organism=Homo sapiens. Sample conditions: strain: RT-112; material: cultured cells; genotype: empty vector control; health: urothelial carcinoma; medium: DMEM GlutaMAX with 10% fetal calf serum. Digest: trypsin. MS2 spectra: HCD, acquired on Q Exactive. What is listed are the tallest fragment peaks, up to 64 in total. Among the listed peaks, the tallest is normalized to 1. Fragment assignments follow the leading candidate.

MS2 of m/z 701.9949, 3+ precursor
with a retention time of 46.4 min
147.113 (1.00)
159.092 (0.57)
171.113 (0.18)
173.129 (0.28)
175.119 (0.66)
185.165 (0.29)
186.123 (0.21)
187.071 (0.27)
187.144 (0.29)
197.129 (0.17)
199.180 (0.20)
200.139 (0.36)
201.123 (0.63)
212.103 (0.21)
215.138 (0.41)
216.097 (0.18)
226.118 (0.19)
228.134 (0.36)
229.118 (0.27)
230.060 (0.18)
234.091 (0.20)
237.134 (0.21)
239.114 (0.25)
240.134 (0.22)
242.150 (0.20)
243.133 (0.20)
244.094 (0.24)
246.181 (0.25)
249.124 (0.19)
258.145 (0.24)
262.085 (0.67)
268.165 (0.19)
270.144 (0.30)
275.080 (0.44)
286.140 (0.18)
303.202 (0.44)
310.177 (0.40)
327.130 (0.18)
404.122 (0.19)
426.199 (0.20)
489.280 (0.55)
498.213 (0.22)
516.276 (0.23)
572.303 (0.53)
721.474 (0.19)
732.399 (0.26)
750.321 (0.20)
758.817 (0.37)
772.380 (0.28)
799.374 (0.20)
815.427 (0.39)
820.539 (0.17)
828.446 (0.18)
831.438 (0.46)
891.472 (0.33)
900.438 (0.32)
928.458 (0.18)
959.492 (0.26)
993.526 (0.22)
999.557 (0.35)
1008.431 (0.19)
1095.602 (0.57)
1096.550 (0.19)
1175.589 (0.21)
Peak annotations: 147.113 = y1, 159.092 = imm W, 234.091 = a2, 246.181 = y2, 262.085 = b2, 303.202 = y3, 489.280 = y4, 498.213 = b4, 758.817 = b12++, 831.438 = y7, 959.492 = y8, 1008.431 = b8, 1096.550 = y9
Call: TC[Carbamidomethyl]VHTFFDHQDQVWGVK
Confidence: 99%
Calculated mass: 2102.9632 Da | Share of listed intensity explained: 28% | Cleavages seen: 10 of 16 | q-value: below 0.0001